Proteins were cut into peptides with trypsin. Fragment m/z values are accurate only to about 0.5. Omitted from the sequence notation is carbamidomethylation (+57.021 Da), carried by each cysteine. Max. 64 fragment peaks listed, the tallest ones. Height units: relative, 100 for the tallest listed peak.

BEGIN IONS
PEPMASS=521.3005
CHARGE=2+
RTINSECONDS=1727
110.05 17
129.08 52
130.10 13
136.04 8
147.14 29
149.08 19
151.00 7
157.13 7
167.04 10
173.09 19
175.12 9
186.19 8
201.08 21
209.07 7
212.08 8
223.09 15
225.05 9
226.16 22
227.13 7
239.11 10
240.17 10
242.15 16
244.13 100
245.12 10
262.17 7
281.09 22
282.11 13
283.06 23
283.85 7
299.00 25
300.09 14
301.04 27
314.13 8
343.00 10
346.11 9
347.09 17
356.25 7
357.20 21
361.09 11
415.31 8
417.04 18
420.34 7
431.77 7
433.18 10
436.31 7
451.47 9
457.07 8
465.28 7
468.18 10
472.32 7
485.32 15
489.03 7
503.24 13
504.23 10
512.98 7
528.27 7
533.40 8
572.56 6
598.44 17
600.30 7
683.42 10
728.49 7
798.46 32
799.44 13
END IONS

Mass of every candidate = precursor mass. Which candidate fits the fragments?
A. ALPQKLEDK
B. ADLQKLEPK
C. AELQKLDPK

Selected: C, AELQKLDPK.

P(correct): 99%
Matched peaks: {"y1-H2O": 129.08, "y1": 147.14, "a2": 173.09, "b2": 201.08, "y2-H2O": 226.16, "y2": 244.13, "b3": 314.13, "y4": 472.32, "y5": 600.30, "b6": 683.42, "y6": 728.49, "b7": 798.46, "b7 M+1": 799.44}